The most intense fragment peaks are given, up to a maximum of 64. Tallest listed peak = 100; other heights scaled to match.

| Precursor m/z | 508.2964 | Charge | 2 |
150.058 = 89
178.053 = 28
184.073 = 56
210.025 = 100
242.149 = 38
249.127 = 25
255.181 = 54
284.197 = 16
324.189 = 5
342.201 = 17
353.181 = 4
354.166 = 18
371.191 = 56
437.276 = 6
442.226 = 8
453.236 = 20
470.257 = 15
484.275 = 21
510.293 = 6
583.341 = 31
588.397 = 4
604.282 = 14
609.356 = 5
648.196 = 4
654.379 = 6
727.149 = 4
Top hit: LQELVIAVM, secure
Monoisotopic mass: 1014.5784 Da | Intensity explained: 52% | Protein: trypsin (LOC101448046, M4V2E4) | Location: 131-139 | Taxon: Salmo salar | Measured neutral mass: 1014.578 Da | Residues the ladder does not order: L1-Q2, I6-A7
Ion assignments: y1 = 150.058 | b2 = 242.149 | y2 = 249.127 | int VIA = 284.197 | int ELV-H2O = 324.189 | int ELV = 342.201 | b3-H2O = 353.181 | b3-NH3 = 354.166 | b3 = 371.191 | int QELV = 470.257 | b4 = 484.275 | b5 = 583.341

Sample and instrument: Source species: Salmo salar. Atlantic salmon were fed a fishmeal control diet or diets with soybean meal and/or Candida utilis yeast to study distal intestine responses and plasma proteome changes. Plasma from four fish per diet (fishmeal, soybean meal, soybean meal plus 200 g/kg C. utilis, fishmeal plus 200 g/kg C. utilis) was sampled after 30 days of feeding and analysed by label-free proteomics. Digest: trypsin. These spectra were measured on Q Exactive.